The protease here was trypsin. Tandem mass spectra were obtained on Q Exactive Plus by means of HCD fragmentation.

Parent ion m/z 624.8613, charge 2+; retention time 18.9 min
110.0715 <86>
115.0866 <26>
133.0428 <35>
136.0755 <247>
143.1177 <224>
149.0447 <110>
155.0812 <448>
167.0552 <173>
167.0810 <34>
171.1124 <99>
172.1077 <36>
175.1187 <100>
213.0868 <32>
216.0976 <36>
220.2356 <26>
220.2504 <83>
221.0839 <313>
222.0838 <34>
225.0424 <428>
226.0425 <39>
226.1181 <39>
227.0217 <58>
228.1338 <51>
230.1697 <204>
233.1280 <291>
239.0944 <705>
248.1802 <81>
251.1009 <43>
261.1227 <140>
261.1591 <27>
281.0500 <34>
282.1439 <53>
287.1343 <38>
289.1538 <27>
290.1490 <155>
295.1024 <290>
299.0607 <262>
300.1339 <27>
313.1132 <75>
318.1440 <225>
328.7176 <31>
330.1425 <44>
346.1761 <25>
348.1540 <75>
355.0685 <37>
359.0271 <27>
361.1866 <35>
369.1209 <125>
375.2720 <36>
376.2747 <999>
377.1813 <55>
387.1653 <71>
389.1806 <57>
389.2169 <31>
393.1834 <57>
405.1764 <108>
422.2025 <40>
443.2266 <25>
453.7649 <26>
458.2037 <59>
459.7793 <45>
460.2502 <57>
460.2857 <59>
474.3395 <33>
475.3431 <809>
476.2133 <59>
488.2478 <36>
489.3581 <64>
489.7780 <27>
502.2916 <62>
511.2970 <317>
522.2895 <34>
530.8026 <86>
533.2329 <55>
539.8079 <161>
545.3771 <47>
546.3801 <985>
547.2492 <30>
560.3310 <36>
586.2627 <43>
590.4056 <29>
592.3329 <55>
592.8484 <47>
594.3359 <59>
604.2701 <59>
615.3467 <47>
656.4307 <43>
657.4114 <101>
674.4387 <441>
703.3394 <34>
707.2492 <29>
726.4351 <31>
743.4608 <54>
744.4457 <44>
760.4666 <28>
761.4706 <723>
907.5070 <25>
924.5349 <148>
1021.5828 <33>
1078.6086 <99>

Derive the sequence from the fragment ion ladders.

With m/z 624.8613 and charge 2+, the precursor has a neutral mass of 1247.708 Da.

Series: y; read from: C-terminus; start: water plus a proton (19.018):
y1 376.2747: +357.2569 = K(+229.16)
y2 475.3431: +99.0684 = V
y3 546.3801: +71.0370 = A
y4 674.4387: +128.0586 = Q
y5 761.4706: +87.0319 = S
y6 924.5349: +163.0643 = Y
y7 1021.5828: +97.0479 = P
y8 1078.6086: +57.0258 = G
MH+ - last y ion: 170.11 = a gap, perhaps A + V, or G + L/I

The b ladder begins at 1.007 (a proton) and is read from the N-terminus:
b2 171.1124: +170.1051 = a gap, perhaps A + V, or G + L/I
b3 228.1338: +57.0214 = G
b5 488.2478: +260.1140 = a gap, perhaps L/I + M(+15.99), or P + Y
b7 703.3394: +215.0916 = a gap, perhaps N + T, or Q + S
From the final b ion to the whole peptide (MH+ minus water): 527.37 = a stretch that the mass alone does not identify

The steps fix <170.1051>GPYSQAVK(+229.16), where a mass stands for residues that they leave open.

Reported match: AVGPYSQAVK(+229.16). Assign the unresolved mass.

170.1051 Da is AV, whose residues add up to 170.106.
The whole peptide comes to 1247.708 Da, against 1247.708 measured.

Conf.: secure
Assignments: {"136.0755": "Y immonium", "143.1177": "a2", "155.0812": "internal GP", "171.1124": "b2", "216.0976": "internal SQ", "228.1338": "b3", "230.1697": "cleaved tag", "233.1280": "internal PY-CO", "251.1009": "internal YS", "261.1227": "internal PY", "287.1343": "internal SQA", "318.1440": "internal GPY", "330.1425": "internal PYS-H2O", "348.1540": "internal PYS", "376.2747": "y1", "405.1764": "internal GPYS", "453.7649": "y6-H2O 2+", "475.3431": "y2", "476.2133": "internal PYSQ", "488.2478": "b5", "502.2916": "y7-H2O 2+", "511.2970": "y7 2+", "530.8026": "y8-H2O 2+", "539.8079": "y8 2+", "546.3801": "y3", "547.2492": "internal PYSQA", "656.4307": "y4-H2O", "657.4114": "y4-NH3", "674.4387": "y4", "703.3394": "b7", "743.4608": "y5-H2O", "744.4457": "y5-NH3", "761.4706": "y5", "907.5070": "y6-NH3", "924.5349": "y6", "1021.5828": "y7", "1078.6086": "y8"}